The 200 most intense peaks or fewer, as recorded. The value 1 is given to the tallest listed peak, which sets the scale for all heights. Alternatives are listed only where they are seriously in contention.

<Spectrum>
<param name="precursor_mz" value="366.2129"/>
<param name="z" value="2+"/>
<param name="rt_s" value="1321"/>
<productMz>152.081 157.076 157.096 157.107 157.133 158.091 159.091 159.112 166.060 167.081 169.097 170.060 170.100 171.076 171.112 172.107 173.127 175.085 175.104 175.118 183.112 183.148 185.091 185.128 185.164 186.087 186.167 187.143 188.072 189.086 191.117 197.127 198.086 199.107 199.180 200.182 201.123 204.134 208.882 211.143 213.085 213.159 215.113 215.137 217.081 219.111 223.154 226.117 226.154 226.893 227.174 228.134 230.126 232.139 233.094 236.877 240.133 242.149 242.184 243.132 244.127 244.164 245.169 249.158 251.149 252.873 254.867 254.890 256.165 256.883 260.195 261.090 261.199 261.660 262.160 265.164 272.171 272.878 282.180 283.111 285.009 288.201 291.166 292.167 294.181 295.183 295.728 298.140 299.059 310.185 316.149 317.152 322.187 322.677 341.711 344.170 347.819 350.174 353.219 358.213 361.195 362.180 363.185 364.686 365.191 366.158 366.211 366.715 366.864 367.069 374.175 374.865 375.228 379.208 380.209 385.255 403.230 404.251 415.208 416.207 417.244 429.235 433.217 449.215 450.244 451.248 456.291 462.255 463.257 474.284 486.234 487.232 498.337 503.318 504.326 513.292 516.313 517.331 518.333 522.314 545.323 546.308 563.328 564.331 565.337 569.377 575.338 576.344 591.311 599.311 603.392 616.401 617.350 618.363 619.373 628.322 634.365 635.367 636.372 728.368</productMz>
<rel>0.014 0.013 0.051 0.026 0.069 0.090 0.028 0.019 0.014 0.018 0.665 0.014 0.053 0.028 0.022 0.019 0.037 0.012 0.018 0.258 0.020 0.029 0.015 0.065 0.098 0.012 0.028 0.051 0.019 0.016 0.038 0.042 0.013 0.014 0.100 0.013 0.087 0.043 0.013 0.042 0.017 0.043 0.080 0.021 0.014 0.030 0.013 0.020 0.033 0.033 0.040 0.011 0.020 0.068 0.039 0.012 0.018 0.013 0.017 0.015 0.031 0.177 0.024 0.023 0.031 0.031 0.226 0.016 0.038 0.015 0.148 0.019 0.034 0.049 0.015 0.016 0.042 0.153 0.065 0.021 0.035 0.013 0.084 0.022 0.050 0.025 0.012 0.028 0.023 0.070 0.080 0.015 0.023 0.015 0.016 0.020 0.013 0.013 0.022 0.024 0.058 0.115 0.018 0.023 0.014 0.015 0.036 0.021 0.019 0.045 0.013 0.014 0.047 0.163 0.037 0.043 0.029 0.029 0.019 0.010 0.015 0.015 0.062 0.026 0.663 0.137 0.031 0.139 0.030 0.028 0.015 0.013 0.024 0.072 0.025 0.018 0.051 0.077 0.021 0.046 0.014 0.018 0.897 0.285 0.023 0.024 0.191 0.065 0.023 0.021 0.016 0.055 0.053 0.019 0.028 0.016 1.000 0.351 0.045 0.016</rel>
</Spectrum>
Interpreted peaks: 175.118 is y1+ +R | 232.139 is y2+ +G | 379.208 is y3+ +F | 450.244 is y4+ +A | 563.328 is y5+ +I | 634.365 is y6+ +A | 169.097 is b2+ +PA | 282.180 is b3+ +I | 353.219 is b4+ +A | 157.107 is y1-H2O+ | 158.091 is y1-NH3+ | 215.113 is y2-NH3+ | 361.195 is y3-H2O+ | 362.180 is y3-NH3+ | 433.217 is y4-NH3+ | 366.211 is parent++ | 157.133 is int AI-CO | 185.128 is int AI | 191.117 is int AF-CO | 219.111 is int AF | 256.165 is int AIA | 403.230 is int AIAF | 170.100 is b2+ 13C | 363.185 is y3-NH3+ 13C | 366.715 is parent++ 13C | 380.209 is y3+ 13C | 451.248 is y4+ 13C | 564.331 is y5+ 13C | 565.337 is y5+ 13C2 | 635.367 is y6+ 13C | 636.372 is y6+ 13C2
Assignment: PAIAFGR [99%]
Mods: none
Molecular formula: C34H54N10O8
Bonds covered: 6 of 6
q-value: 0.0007

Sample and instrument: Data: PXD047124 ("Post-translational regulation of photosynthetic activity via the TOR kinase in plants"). Sample species: Nicotiana benthamiana. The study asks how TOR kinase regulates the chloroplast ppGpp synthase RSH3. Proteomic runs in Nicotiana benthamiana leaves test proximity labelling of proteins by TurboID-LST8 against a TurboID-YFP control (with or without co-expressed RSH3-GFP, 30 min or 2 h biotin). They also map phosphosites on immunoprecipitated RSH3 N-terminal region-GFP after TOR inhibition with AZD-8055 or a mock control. Recorded for this sample: material: leaf; treatment: biotin labelling; time: 30 min; extract: streptavidin enrichment of biotinylated proteins. Proteolysis: trypsin. The instrument in this experiment was Q Exactive; ions were fragmented by HCD.